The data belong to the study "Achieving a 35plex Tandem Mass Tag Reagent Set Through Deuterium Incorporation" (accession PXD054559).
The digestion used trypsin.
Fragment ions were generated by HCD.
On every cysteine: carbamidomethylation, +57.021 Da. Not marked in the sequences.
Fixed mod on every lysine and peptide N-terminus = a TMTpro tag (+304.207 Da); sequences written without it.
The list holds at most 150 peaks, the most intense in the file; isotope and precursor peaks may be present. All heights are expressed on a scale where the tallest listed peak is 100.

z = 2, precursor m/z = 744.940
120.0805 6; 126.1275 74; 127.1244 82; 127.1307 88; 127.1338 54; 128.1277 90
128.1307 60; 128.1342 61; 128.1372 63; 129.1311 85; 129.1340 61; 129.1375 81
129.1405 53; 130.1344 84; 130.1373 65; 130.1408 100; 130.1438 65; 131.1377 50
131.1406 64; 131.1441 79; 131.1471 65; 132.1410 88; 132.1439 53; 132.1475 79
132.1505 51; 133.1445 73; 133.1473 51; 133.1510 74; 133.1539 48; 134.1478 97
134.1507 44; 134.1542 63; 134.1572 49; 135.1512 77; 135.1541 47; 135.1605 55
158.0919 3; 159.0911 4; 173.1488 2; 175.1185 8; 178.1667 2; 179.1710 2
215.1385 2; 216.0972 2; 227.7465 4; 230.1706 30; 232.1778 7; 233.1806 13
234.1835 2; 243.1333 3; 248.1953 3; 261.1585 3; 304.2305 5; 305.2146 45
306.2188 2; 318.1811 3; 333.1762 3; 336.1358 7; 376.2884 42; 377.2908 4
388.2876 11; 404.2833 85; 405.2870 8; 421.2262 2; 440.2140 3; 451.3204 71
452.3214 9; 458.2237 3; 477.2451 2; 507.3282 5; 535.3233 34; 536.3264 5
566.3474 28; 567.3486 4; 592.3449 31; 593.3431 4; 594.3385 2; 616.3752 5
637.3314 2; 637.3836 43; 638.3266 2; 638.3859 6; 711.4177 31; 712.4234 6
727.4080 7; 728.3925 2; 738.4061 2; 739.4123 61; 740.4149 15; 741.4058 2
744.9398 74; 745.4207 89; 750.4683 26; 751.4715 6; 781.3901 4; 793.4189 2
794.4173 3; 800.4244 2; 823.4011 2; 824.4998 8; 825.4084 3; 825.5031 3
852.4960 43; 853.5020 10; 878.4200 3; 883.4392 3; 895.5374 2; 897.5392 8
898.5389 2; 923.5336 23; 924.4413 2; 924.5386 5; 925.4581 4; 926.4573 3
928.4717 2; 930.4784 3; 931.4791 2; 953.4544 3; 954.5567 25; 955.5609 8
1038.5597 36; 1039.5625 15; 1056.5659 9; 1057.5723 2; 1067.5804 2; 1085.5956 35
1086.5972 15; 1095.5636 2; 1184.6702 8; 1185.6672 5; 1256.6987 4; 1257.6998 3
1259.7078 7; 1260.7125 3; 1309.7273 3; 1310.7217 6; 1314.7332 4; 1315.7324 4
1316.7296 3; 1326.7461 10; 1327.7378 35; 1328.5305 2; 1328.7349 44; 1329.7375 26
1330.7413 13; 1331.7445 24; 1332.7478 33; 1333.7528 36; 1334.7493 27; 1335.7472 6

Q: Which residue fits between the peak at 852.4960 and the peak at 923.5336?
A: Observed 71.0376, residue mass 71.0371, matched to alanine (A).

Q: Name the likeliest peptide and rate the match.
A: VMGFLADK
Confidence: 0.99

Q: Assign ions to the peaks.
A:
120.0805 imm(F)
126.1275 reporter
127.1244 reporter
127.1307 reporter
127.1338 reporter
128.1277 reporter
128.1307 reporter
128.1342 reporter
128.1372 reporter
129.1311 reporter
129.1340 reporter
129.1375 reporter
129.1405 reporter
130.1344 reporter
130.1373 reporter
130.1408 reporter
130.1438 reporter
131.1377 reporter
131.1406 reporter
131.1441 reporter
131.1471 reporter
132.1410 reporter
132.1439 reporter
132.1475 reporter
132.1505 reporter
133.1445 reporter
133.1473 reporter
133.1510 reporter
133.1539 reporter
134.1478 reporter
134.1507 reporter
134.1542 reporter
134.1572 reporter
135.1512 reporter
135.1541 reporter
135.1605 reporter
261.1585 int FL
305.2146 cleaved tag
306.2188 cleaved tag isotope
318.1811 int GFL
336.1358 int MGF
376.2884 a1
377.2908 a1 isotope
404.2833 b1
405.2870 b1 isotope
451.3204 y1
452.3214 y1 isotope
507.3282 a2
535.3233 b2
536.3264 b2 isotope
566.3474 y2
567.3486 y2 isotope
592.3449 b3
593.3431 b3 isotope
637.3836 y3
638.3859 y3 isotope
711.4177 a4
712.4234 a4 isotope
739.4123 b4
740.4149 b4 isotope
744.9398 precursor(2+)
750.4683 y4
751.4715 y4 isotope
824.4998 a5
825.5031 a5 isotope
852.4960 b5
853.5020 b5 isotope
895.5374 a6
897.5392 y5
898.5389 y5 isotope
923.5336 b6
924.5386 b6 isotope
954.5567 y6
955.5609 y6 isotope
1038.5597 b7
1039.5625 b7 isotope
1067.5804 y7-18
1085.5956 y7
1086.5972 y7 isotope